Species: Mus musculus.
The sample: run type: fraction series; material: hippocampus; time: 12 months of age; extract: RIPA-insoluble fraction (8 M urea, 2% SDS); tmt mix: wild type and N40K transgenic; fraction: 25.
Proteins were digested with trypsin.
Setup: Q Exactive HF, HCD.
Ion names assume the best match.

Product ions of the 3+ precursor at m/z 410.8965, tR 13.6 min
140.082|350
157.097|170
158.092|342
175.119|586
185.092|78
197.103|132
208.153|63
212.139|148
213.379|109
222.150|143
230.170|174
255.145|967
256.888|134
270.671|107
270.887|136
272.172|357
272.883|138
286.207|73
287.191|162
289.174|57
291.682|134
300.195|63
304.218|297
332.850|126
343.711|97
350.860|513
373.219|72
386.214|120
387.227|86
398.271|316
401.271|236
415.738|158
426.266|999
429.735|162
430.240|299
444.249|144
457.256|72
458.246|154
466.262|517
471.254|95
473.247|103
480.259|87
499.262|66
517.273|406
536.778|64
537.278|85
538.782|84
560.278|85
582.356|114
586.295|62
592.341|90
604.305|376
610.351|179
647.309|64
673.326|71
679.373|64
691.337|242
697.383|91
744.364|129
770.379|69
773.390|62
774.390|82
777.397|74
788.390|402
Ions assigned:
157.10: int PS-CO
158.09: y1-NH3
175.12: y1
185.09: int PS
222.15: b2++
230.17: intact tag
255.15: y2-NH3
272.17: y2
287.19: b1
373.22: y3
426.27: b2-NH3
429.74: b7++
430.24: y4
471.25: b8-H2O++
480.26: b8++
499.26: y5-H2O
517.27: y5
586.30: y6-H2O
604.31: y6
610.35: b4-NH3
673.33: y7-H2O
691.34: y7
697.38: b5-NH3
770.38: y8-H2O
788.39: y8
Putative peptide: [TMT6plex]-GRPSSSGTPR
Est. probability: 99%
PTMs: a TMT 6/10/11-plex tag on the N-terminus | Chemical formula: C47[13C]4H88N17[15N]O17 | Calculated monoisotopic mass: 1229.6679 Da | Intensity explained: 54% | Bond coverage: 9 of 9 | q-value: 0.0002 | From protein: SH3 and multiple ankyrin repeat domains protein 1 (Shank1, D3YZU1) | Species: Mus musculus